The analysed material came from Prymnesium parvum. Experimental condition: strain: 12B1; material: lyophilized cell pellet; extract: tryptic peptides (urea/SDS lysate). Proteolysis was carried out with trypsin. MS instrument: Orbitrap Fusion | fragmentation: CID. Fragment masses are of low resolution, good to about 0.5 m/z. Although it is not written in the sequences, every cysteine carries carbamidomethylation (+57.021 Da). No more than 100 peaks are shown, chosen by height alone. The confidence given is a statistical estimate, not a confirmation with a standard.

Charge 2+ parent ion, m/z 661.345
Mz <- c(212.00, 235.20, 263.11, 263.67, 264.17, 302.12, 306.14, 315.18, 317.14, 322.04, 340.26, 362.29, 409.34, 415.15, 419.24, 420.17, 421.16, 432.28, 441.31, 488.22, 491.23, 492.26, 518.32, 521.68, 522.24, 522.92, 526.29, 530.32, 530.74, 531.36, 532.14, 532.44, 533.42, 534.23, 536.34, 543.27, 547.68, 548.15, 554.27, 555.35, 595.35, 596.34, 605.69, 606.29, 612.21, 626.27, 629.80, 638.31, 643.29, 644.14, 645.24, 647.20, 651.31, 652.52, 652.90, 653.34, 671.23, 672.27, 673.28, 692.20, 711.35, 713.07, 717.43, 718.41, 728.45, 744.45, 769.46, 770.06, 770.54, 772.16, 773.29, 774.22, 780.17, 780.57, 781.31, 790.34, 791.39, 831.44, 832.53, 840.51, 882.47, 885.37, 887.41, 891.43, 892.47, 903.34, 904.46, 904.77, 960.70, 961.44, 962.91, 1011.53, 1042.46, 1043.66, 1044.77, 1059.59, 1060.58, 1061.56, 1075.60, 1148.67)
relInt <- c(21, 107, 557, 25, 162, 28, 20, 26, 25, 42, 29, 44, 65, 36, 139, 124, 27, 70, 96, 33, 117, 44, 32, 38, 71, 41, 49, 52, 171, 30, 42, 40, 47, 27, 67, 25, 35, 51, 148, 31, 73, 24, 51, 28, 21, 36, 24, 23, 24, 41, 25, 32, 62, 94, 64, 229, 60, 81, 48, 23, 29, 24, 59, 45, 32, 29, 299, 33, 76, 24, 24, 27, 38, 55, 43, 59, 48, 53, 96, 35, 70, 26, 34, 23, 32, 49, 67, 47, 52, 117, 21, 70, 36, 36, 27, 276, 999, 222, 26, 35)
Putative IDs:
- VYVENGQLRPF | 99%
Mods: none
Formula: C61H92N16O17
Backbone bonds with an ion: 5 of 10
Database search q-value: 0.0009
Residues whose order the peaks leave open: V1-V3, G6-Q7, R9-F11
Peaks accounted for: 235.20 is a2, 263.11 is y2 or b2, 362.29 is b3, 419.24 is y3, 491.23 is b4, 492.26 is b4 isotope, 530.74 is y9²⁺ or b9²⁺, 532.44 is y4, 652.52 is precursor-H2O²⁺, 717.43 is y6, 790.34 is b7, 831.44 is y7, 1059.59 is y9 or b9